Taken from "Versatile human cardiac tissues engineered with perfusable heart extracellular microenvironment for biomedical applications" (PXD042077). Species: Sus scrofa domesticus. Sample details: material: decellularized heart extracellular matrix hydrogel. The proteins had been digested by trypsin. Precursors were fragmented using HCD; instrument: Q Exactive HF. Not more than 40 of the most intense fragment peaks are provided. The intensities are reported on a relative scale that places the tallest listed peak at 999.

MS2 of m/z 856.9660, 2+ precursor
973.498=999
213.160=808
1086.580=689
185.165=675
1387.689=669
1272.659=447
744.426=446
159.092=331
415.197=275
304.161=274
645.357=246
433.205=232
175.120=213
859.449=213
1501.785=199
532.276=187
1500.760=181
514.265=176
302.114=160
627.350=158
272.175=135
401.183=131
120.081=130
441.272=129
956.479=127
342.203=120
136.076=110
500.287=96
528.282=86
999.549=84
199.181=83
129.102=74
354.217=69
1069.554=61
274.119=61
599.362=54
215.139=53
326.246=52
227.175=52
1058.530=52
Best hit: VLIDWINDVLVEER - very strong, 99%
Mods: none; Theoretical neutral mass: 1711.9145 Da; Precursor error: +1.7 ppm; Matched intensity: 87%; Neutral mass: 1711.917 Da; Residues whose order the peaks leave open: V1-L2
What each peak is:
973.498=999 [y8]
213.160=808 [b2]
1086.580=689 [y9]
185.165=675 [a2]
1387.689=669 [y11]
1272.659=447 [y10]
744.426=446 [y6]
159.092=331 [imm(W)]
415.197=275 [y3-H2O]
304.161=274 [y2]
645.357=246 [y5]
433.205=232 [y3]
175.120=213 [y1]
859.449=213 [y7]
1501.785=199 [none]
532.276=187 [y4]
1500.760=181 [y12]
514.265=176 [y4-H2O]
302.114=160 [int(DW)]
627.350=158 [b5]
272.175=135 [none]
401.183=131 [none]
120.081=130 [none]
441.272=129 [b4]
956.479=127 [y8-NH3]
342.203=120 [int(LID)]
136.076=110 [none]
500.287=96 [none]
528.282=86 [int(LIDW)]
999.549=84 [none]
199.181=83 [int(LI-CO)]
129.102=74 [none]
354.217=69 [none]
1069.554=61 [y9-NH3]
274.119=61 [int(DW-CO)]
599.362=54 [none]
215.139=53 [none]
326.246=52 [b3]
227.175=52 [int(LI)]
1058.530=52 [none]